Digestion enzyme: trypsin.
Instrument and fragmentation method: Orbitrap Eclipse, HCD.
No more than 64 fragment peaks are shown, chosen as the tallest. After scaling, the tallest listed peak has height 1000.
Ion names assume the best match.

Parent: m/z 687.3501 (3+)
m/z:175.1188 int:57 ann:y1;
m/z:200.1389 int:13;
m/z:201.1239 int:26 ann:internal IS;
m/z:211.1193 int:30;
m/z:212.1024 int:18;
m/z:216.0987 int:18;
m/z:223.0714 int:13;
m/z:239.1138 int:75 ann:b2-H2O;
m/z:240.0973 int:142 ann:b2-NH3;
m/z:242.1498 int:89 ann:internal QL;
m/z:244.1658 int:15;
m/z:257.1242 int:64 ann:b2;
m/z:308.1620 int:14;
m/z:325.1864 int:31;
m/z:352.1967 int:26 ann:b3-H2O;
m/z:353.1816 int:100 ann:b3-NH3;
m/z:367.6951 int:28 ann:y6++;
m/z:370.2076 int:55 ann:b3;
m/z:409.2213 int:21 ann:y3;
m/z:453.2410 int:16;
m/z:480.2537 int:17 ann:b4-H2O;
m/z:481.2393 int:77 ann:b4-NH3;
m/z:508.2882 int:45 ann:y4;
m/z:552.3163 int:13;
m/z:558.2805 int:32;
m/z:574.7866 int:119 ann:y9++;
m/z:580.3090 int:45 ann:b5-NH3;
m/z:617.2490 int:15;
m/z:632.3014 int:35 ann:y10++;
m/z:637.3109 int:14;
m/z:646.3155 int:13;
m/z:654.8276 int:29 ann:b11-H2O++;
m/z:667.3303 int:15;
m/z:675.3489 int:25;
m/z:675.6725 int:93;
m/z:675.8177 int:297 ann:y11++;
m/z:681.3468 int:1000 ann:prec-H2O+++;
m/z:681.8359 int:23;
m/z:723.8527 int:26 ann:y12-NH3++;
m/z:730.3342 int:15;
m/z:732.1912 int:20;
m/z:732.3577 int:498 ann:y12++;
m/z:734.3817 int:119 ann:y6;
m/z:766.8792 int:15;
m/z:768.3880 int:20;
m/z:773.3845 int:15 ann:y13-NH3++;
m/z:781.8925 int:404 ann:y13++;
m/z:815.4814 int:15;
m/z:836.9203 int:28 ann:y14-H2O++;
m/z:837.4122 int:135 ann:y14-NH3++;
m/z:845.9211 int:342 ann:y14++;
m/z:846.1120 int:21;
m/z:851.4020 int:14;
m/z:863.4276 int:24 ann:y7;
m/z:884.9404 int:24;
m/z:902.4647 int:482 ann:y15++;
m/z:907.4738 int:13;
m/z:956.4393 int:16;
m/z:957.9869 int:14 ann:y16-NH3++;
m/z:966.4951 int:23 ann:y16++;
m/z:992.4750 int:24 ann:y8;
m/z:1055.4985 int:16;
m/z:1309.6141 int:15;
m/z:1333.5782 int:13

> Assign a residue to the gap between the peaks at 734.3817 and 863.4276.
The difference is 129.0459, which corresponds to glutamate (E), residue mass 129.0426.

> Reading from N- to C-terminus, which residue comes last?
Arginine (R)

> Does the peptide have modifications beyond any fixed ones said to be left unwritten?
No, there is none to report.

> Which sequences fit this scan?
QQLQVISDREEPEVAYR (firm, 99%)

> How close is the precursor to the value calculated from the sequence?
Theoretical m/z = 687.3518, thus error = -2.4 ppm.

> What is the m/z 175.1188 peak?
At m/z 175.1188: y1, corresponding to the last residue (R), charge 1+.

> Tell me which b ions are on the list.
b2 and b3.

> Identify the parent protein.
Chondroitin sulfate proteoglycan 4 (Cspg4, A0A9J7JMH9), residues 1965 to 1981; the same sequence is also encoded elsewhere (other genes: 2).